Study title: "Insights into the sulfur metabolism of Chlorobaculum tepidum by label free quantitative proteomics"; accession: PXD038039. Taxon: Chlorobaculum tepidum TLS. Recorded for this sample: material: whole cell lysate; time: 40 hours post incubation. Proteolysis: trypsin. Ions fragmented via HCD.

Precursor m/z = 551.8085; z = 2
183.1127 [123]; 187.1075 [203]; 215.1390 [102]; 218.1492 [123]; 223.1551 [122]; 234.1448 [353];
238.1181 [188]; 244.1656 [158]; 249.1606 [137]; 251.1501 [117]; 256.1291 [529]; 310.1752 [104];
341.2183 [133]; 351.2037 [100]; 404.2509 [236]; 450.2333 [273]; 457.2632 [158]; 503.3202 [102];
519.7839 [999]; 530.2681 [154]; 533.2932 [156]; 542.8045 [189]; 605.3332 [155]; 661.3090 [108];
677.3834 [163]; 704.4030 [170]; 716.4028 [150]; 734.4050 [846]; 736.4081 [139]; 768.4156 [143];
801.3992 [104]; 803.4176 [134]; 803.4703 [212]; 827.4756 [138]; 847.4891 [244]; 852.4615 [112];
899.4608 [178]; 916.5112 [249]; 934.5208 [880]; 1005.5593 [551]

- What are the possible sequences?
  PASLGSSVGISK (prob. 99%)

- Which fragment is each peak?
  234.1448 y(2) +SK; 404.2509 y(4) +GI; 503.3202 y(5) +V; 677.3834 y(7) +SS; 734.4050 y(8) +G; 847.4891 y(9) +L; 934.5208 y(10) +S; 1005.5593 y(11) +A; 256.1291 b(3) +PAS; 916.5112 y(10)-H2O; 238.1181 b(3)-H2O; 351.2037 b(4)-H2O; 542.8045 precursor-H2O²⁺; 187.1075 internal SV